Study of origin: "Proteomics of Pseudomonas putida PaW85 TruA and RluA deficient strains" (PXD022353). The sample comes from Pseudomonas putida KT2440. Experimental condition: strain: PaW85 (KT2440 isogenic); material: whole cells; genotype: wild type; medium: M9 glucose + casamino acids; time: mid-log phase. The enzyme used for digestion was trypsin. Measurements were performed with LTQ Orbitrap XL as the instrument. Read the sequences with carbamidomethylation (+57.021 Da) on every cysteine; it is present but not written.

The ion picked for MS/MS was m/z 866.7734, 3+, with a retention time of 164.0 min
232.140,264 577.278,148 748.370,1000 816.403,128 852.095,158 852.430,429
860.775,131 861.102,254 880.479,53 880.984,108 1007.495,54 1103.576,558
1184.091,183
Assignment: VMTPRPVADREQDWLAAVTTEGR (weak, 60%)
Neutral mass: 2597.298 Da
Fragment annotation: 232.140 = y2; 748.370 = b13^2; 816.403 = y14^2; 860.775 = precursor-H2O^3; 861.102 = precursor-NH3^3; 1007.495 = y18^2; 1103.576 = y10; 1184.091 = b21^2